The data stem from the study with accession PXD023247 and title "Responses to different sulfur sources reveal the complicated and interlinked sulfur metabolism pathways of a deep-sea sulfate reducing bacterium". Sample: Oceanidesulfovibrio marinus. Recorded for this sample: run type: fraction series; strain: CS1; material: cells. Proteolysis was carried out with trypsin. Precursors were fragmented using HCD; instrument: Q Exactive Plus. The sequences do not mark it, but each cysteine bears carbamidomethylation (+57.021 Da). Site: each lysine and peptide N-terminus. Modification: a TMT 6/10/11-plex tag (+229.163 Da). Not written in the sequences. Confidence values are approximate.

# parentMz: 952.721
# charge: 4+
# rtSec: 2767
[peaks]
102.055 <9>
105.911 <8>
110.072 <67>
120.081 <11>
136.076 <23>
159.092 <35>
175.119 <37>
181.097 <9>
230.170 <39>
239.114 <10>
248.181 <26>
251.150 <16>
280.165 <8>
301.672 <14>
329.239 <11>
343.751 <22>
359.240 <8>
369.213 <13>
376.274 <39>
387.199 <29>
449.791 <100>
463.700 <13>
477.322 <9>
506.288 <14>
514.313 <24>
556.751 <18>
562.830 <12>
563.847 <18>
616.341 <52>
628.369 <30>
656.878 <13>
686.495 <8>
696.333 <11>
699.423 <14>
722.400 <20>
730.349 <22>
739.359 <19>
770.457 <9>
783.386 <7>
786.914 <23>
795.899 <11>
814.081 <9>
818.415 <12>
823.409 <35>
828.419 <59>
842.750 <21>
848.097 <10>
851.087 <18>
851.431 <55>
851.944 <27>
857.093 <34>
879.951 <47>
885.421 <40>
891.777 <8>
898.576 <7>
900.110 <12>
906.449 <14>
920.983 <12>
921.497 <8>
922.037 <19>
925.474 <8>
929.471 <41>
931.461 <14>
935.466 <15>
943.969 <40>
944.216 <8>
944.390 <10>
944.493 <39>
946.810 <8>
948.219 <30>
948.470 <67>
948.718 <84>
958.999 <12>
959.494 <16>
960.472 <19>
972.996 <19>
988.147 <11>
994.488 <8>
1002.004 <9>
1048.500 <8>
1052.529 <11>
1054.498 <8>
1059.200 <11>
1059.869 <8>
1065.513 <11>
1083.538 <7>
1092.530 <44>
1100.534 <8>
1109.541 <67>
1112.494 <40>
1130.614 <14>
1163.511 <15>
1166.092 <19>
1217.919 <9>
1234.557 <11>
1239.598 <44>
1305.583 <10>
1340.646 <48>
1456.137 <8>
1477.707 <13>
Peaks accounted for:
- y1 +R, 175.119
- y3 +AL, 359.240
- y5^2 +AE, 280.165
- y6 +G, 616.341
- y8 +PD, 828.419
- y9 +T, 929.471
- y10 +Y, 1092.530
- y11 +F, 1239.598
- y12 +T, 1340.646
- y13 +H, 1477.707
- y13^2, 739.359
- y14^2 +I, 795.899
- b1 +V, 329.239
- b2 +K, 686.495
- b2^2, 343.751
- b4 +PD, 898.576
- b4^2, 449.791
- b5^2 +E, 514.313
- b6^2 +V, 563.847
- b7^2 +E, 628.369
- b8^2 +G, 656.878
- b9^2 +M, 722.400
- b10^2 +E, 786.914
- b12^2 +EG, 879.951
- b13^2 +W, 972.996
- b16^2 +GTD, 1109.541
- b17^2 +I, 1166.092
- b18^3 +H, 823.409
- b19^3 +T, 857.093
- b21^3 +FY, 960.472
- y13-18^2, 730.349
- b16-18^2, 1100.534
- p-18^4, 948.219
- p-17^4, 948.470
- internal-HT, 239.114
- internal-IH, 251.150
- Imm-E, 102.055
- Imm-H, 110.072
- Imm-F, 120.081
- Imm-Y, 136.076
- Imm-W, 159.092
- cleaved tag, 230.170
- p-17^4 M+1, 948.718
Candidates:
  VKPDEVEGMEEGWGTDIHTFYTPDGAEALR	99%
Elemental formula: C163[13C]8H257N39[15N]2O55S
Explained intensity: 60%
Cleavages seen: 22 of 29
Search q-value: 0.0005
Protein: NAD(P)/FAD-dependent oxidoreductase (DQK91_13315, A0A6P1ZG25)
Location: 108-137
Organism: Oceanidesulfovibrio marinus
Order not shown by the fragments: P3-D4, E11-G12, G14-D16, P23-D24, A26-E27, A28-L29